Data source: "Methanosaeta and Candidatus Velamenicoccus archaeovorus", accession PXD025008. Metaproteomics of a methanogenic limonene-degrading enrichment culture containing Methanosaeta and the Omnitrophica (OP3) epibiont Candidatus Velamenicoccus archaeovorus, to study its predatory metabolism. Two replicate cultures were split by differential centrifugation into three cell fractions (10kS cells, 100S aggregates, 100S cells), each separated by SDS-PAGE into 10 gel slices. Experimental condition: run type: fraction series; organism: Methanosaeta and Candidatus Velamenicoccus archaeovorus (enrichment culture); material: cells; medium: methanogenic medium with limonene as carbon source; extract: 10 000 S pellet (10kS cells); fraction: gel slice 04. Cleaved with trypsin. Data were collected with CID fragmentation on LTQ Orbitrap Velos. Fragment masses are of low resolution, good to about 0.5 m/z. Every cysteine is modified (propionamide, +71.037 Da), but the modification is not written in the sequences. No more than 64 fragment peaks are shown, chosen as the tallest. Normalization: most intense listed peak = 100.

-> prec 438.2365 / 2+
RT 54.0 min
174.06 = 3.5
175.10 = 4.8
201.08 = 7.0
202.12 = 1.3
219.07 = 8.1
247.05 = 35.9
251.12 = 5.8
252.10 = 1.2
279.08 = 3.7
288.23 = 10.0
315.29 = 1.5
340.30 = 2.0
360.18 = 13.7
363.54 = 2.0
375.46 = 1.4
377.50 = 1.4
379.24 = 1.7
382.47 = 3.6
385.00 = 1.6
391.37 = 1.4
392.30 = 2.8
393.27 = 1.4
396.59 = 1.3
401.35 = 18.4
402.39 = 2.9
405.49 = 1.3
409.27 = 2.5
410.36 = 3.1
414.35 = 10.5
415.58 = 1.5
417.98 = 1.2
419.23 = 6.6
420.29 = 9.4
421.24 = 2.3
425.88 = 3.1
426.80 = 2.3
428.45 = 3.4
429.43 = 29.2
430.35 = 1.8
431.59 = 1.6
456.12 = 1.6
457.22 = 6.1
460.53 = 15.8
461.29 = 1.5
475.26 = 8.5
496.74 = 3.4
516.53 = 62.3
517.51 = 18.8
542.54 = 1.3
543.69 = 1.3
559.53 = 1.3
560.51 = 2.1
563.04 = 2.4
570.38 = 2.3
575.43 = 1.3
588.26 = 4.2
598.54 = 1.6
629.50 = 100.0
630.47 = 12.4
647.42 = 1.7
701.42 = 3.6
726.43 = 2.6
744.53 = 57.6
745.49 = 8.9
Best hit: MDLDILR (confidence 0.99)
PTMs: none
Elemental formula: C37H66N10O12S
Calculated monoisotopic mass: 874.4582 Da
Mass error: +0.2 ppm
Backbone bonds with an ion: 6 of 6
Neutral mass: 874.458 Da
Stretches of unproven order: none
Identified fragments:
y1+	175.10
a2+	219.07
b2+	247.05
y2+	288.23
b3+	360.18
y3+	401.35
y3+ isotope	402.39
parent-H2O++	429.43
b4-H2O+	457.22
b4+	475.26
y4+	516.53
y4+ isotope	517.51
b5-H2O+	570.38
b5+	588.26
y5+	629.50
y5+ isotope	630.47
b6+	701.42
y6-H2O+	726.43
y6+	744.53
y6+ isotope	745.49